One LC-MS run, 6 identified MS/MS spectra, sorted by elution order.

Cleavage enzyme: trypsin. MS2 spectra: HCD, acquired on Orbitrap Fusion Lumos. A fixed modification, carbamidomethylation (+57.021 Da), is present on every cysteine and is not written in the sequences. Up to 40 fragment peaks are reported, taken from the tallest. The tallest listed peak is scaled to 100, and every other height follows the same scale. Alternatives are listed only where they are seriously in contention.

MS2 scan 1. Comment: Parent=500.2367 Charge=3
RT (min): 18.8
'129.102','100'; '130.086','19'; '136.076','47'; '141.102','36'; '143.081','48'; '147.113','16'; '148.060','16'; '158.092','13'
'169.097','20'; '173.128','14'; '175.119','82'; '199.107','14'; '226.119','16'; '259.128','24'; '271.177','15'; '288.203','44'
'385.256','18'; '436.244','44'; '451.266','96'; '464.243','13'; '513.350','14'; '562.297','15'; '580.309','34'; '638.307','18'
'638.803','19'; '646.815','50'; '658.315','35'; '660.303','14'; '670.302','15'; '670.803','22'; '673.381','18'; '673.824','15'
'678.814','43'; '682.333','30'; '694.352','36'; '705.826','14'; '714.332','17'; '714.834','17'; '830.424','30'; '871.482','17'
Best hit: AATREEM[Oxidation]NEYLR 99%
Precursor error: +0.1 ppm
Intensity explained: 59%
Explained peaks: {"Imm-Y": 136.076, "b2": 143.081, "y1-NH3": 158.092, "y1": 175.119, "b3-H2O": 226.119, "y2-NH3": 271.177, "y2": 288.203, "y3": 451.266, "y4-H2O": 562.297, "y4": 580.309, "y10-CH4SO^2+": 646.815, "b6": 658.315, "y10-NH3^2+": 670.302, "y10-NH3^2+ 13C": 670.803, "y10^2+": 678.814, "y11-CH4SO^2+": 682.333, "y5": 694.352, "y11-NH3^2+": 705.826, "y11^2+": 714.332, "y11^2+ 13C": 714.834}

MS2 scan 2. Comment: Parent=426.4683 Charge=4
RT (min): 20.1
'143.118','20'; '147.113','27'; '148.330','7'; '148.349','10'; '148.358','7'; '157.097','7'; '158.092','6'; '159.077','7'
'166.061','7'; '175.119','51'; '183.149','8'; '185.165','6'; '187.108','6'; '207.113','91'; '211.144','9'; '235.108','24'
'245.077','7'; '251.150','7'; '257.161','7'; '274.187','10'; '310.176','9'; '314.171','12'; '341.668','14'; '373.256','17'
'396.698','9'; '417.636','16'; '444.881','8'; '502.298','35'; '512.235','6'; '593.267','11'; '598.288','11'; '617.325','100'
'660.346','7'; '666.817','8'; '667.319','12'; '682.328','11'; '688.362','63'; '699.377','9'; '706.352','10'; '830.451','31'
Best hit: TGVIHSGRDDLNQYK 90%
Precursor error: +0.4 ppm
Intensity explained: 11%
Explained peaks: {"y1": 147.113, "b2": 159.077, "y2": 310.176, "y11^3+": 444.881, "y10^2+": 598.288, "y11^2+": 666.817, "y11^2+ 13C": 667.319}

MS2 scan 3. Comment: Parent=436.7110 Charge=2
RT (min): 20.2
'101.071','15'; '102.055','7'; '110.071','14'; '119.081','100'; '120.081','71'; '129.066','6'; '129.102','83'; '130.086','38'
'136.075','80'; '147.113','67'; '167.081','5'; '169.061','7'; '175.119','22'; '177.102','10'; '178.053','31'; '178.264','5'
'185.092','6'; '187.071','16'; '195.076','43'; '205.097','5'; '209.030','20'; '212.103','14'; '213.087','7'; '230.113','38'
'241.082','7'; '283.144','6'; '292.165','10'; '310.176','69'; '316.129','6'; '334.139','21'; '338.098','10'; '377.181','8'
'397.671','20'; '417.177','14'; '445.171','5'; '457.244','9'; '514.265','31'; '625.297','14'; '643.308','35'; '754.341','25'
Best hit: TQEGFYK 99%
Precursor error: -0.2 ppm
Intensity explained: 69%
Explained peaks: {"Imm-Q": 101.071, "Imm-E": 102.055, "Imm-F": 120.081, "y1-H2O": 129.102, "y1-NH3": 130.086, "Imm-Y": 136.075, "y1": 147.113, "int(EG-H2O)": 169.061, "int(GF-CO)": 177.102, "int(EG)": 187.071, "int(GF)": 205.097, "b2-H2O": 212.103, "b2-NH3": 213.087, "b2": 230.113, "y2-H2O": 292.165, "y2": 310.176, "int(EGF-H2O)": 316.129, "int(EGF)": 334.139, "y6-H2O^2+": 377.181, "y3": 457.244, "y4": 514.265, "y5-H2O": 625.297, "y5": 643.308, "y6-NH3": 754.341}

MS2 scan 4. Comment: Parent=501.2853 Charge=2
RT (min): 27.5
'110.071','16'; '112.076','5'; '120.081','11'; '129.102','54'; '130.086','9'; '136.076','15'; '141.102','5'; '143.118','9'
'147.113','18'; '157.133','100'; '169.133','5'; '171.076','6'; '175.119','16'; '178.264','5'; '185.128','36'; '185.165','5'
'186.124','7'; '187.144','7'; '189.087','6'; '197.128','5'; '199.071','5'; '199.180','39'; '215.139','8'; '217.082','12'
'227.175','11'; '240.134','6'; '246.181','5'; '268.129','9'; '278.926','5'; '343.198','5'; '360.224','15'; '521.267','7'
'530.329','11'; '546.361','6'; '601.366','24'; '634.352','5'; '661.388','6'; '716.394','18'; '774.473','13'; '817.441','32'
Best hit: ALTDAGINVK 99%
Precursor error: +0.7 ppm
Intensity explained: 64%
Explained peaks: {"y1-H2O": 129.102, "y1-NH3": 130.086, "y1": 147.113, "a2": 157.133, "b2": 185.128, "int(LT-CO)": 187.144, "int(TD-CO)": 189.087, "int(LT-H2O)": 197.128, "int(TD-H2O)": 199.071, "int(LT)": 215.139, "int(TD)": 217.082, "y2": 246.181, "y3-NH3": 343.198, "y3": 360.224, "y5": 530.329, "y6": 601.366, "y7": 716.394, "y8": 817.441}

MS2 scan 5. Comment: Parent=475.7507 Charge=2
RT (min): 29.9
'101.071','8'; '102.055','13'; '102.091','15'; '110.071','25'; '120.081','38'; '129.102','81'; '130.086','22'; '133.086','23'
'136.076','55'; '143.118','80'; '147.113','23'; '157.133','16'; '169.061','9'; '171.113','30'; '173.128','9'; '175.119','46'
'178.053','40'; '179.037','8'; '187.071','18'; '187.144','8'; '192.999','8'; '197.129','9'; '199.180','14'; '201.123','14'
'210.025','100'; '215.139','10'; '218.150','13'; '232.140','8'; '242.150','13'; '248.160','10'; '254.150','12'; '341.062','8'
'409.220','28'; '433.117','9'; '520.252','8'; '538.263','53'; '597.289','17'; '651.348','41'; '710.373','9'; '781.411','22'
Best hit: EGIIEAYR 98%
Precursor error: -0.1 ppm
Intensity explained: 28%
Explained peaks: {"a1": 102.055, "Imm-Y": 136.076, "b2-H2O": 169.061, "y1": 175.119, "b2": 187.071, "y3": 409.220, "y4-H2O": 520.252, "y4": 538.263, "y5": 651.348}

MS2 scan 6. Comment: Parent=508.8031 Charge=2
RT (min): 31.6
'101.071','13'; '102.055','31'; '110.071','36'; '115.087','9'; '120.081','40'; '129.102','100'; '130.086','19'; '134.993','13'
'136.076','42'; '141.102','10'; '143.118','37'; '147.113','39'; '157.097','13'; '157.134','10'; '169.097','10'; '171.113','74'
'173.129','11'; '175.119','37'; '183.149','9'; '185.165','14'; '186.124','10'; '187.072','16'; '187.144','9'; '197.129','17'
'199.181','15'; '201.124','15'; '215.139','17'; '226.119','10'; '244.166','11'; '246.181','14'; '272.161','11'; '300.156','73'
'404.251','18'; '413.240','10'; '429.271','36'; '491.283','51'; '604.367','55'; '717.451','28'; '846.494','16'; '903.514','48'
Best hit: LGEIISGTVK 99%
Precursor error: +0.3 ppm
Intensity explained: 64%
Explained peaks: {"Imm-E": 102.055, "y1-H2O": 129.102, "y1-NH3": 130.086, "a2": 143.118, "y1": 147.113, "b2": 171.113, "int(IS-CO)": 173.129, "int(GE)": 187.072, "int(IS)": 201.124, "y2": 246.181, "a3": 272.161, "b3": 300.156, "y4": 404.251, "b4": 413.240, "y5": 491.283, "y6": 604.367, "y7": 717.451, "y8": 846.494, "y9": 903.514}